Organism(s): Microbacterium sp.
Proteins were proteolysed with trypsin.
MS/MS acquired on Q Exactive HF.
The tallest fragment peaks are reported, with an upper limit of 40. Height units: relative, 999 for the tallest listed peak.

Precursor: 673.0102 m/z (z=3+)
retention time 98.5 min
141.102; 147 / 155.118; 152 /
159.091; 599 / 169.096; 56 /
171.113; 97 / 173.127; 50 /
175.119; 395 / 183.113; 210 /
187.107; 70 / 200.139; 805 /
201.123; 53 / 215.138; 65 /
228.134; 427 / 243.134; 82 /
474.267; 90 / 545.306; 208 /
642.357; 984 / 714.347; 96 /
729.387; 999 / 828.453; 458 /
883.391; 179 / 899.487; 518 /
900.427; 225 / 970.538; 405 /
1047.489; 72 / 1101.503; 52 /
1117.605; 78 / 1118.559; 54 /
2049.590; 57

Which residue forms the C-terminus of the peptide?
R, arginine.

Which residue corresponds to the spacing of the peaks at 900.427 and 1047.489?
A gap of 147.062 fits phenylalanine (F), residue mass 147.068.

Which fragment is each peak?
175.119 y1 +R, 474.267 y4 +AVE, 545.306 y5 +A, 642.357 y6 +P, 729.387 y7 +S, 828.453 y8 +V, 899.487 y9 +A, 970.538 y10 +A, 1117.605 y11 +F, 228.134 b2 +NL, 714.347 b8, 900.427 b9 +W, 1047.489 b10 +F, 883.391 b9-NH3, 1101.503 b11-NH3, 200.139 a2, 141.102 PA-CO internal, 169.096 PA internal, 171.113 LG internal, 187.107 VS internal, 159.091 imm(W)

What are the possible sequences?
1) NLGSDGGLWFAAVSPAAVER | 98%

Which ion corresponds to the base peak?
The m/z 729.387 peak is y7, meaning the last 7 residues (SPAAVER), charge 1+.